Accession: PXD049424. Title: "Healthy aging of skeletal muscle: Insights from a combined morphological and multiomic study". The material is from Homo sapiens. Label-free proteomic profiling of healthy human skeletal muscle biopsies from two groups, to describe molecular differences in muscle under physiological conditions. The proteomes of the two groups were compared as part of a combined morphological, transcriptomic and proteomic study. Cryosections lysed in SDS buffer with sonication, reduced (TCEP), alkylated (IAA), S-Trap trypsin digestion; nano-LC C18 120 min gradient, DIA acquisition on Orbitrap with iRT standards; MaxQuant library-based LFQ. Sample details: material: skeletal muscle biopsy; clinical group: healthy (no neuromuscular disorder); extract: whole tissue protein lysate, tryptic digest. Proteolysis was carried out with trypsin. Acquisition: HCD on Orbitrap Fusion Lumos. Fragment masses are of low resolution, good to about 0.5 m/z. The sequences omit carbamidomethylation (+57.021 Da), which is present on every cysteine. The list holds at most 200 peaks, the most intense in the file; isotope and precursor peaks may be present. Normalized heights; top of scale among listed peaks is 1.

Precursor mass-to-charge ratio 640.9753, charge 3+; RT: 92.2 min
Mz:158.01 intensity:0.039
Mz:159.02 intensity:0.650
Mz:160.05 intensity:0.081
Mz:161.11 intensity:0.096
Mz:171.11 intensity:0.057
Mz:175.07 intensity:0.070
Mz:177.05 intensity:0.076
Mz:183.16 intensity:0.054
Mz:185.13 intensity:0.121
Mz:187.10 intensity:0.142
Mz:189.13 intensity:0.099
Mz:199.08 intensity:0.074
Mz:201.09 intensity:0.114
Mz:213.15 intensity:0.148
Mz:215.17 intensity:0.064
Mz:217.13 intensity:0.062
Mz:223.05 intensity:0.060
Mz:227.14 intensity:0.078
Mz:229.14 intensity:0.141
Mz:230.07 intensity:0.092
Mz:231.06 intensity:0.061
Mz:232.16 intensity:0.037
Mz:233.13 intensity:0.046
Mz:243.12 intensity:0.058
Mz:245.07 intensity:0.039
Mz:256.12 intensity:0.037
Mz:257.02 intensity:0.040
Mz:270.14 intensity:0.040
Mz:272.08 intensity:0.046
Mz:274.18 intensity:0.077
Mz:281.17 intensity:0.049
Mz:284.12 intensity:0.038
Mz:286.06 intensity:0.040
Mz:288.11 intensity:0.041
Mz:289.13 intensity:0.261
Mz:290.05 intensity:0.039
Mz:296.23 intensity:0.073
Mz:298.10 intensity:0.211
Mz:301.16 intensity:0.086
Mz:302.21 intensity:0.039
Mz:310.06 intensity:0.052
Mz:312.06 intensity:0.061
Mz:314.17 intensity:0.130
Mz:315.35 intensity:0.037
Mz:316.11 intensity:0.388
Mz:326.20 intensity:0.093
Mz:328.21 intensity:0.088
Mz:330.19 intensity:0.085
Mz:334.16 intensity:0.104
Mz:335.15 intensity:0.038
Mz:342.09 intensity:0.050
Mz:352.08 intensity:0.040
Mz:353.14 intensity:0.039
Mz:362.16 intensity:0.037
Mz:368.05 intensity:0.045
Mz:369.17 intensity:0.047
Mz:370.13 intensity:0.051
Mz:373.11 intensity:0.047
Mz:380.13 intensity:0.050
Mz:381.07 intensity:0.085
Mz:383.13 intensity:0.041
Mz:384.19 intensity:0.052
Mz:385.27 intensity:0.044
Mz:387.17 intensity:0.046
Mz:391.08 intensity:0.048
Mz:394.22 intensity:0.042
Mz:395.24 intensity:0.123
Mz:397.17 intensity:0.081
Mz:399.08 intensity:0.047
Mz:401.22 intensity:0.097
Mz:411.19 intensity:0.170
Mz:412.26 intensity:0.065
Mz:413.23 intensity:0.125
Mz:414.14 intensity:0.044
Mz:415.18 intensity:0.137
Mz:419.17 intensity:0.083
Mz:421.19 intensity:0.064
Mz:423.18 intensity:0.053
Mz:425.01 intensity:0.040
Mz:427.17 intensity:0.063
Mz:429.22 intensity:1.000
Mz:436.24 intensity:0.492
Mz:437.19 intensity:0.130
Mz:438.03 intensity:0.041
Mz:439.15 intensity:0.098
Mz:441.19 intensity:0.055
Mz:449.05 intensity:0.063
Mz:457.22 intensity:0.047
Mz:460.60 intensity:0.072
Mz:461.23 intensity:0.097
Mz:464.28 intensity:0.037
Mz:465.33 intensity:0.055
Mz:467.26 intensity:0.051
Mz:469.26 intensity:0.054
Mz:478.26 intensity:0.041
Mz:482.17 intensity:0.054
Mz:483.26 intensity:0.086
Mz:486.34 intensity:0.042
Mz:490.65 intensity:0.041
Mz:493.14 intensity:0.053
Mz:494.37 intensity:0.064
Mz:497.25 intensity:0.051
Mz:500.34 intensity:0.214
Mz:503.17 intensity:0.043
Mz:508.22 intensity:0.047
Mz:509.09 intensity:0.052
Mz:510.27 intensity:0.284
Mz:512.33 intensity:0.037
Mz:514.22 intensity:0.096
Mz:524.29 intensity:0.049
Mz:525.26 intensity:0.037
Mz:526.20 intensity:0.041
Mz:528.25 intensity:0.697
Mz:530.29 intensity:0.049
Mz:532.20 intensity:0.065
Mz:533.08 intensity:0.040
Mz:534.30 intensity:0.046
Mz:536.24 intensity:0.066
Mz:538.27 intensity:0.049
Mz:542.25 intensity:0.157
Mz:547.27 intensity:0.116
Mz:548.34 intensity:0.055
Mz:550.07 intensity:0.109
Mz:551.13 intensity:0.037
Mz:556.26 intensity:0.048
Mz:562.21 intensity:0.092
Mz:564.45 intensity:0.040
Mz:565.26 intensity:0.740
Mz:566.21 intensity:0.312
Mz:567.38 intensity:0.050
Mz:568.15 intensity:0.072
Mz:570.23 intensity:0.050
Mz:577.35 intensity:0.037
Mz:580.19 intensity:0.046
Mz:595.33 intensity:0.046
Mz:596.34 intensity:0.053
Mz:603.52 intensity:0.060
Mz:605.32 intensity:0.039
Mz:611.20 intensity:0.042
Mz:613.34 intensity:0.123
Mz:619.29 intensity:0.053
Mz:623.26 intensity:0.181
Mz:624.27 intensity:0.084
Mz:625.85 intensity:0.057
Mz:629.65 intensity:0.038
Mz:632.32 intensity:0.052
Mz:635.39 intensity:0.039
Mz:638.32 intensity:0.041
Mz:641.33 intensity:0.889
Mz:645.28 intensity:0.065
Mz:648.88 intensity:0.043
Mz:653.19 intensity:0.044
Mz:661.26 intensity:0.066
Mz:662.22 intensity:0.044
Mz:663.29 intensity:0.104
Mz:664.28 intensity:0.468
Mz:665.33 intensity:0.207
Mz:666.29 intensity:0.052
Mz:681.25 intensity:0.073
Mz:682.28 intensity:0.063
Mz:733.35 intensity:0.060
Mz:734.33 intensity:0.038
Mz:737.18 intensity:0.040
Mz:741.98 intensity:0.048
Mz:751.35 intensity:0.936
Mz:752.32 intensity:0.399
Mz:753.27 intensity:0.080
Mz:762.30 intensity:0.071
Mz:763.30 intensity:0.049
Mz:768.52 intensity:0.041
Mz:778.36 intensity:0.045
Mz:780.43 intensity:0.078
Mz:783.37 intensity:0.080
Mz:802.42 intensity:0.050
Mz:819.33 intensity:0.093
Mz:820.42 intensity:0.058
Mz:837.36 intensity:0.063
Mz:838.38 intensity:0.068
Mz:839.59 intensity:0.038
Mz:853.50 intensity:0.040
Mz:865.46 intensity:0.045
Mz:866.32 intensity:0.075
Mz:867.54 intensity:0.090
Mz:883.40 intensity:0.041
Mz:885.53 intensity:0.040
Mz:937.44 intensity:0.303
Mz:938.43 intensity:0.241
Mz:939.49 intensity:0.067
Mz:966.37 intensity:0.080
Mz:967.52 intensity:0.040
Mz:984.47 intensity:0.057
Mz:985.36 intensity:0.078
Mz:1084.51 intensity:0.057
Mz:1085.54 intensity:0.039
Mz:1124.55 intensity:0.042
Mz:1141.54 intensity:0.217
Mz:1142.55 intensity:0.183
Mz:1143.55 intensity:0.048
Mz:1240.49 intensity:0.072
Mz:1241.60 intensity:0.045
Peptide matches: {"TSYSELVGFWSVEFGGR": "99%"}
Intensity explained: 34%; Species: Homo sapiens; Neutral mass: 1919.904 Da; Stretches of unproven order: T1-S2
Peak labels:
- W immonium, 159.02
- a2, 161.11
- y1, 175.07
- b2, 189.13
- y3, 289.13
- b3-H2O, 334.16
- b3, 352.08
- a4, 411.19
- b8²⁺ or y4-NH3, 419.17
- y4, 436.24
- y4 isotope, 437.19
- b4, 439.15
- y5-H2O, 547.27
- y5-H2O isotope, 548.34
- y5, 565.26
- y5 isotope, 566.21
- b5, 568.15
- b6-H2O, 663.29
- y6, 664.28
- y6 isotope, 665.33
- b6, 681.25
- y7, 751.35
- y7 isotope, 752.32
- b7, 780.43
- b8-H2O, 819.33
- b8-H2O isotope, 820.42
- b8, 837.36
- y8, 937.44
- b9, 984.47
- y9, 1084.51
- y9 isotope, 1085.54
- y10, 1141.54
- y10 isotope, 1142.55